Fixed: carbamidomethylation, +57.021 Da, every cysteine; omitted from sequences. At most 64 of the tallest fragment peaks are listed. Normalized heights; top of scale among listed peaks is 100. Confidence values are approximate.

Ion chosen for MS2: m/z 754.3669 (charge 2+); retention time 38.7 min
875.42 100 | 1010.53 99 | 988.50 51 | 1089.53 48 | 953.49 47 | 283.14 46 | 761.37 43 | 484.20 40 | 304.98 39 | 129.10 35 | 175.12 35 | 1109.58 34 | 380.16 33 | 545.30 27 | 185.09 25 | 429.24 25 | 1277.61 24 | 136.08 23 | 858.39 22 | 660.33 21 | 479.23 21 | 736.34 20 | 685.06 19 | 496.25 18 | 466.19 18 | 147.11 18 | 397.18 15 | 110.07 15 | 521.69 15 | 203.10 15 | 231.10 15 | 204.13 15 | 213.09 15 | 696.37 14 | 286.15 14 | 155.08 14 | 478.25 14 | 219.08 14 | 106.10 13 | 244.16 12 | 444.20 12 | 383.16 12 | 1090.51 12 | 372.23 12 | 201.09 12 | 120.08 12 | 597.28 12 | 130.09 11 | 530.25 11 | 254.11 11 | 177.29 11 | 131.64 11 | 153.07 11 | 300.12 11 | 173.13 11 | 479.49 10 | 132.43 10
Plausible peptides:
1. ETSTTLNTDEAVAR: almost certain
Mods: none
Monoisotopic mass: 1506.7162 Da
Precursor mass error: +2.0 ppm
Share of listed intensity explained: 32%
Cleavages seen: 8 of 13
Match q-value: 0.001
Measured neutral mass: 1506.719 Da
Interpreted peaks:
175.12,y1
203.10,a2
213.09,b2-H2O
231.10,b2
300.12,b3-H2O
545.30,y5
660.33,y6
761.37,y7
858.39,y8-NH3
875.42,y8
988.50,y9
1089.53,y10
1277.61,y12

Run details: Digestion protease: trypsin. Fragmentation by HCD; spectra measured on Q Exactive HF-X.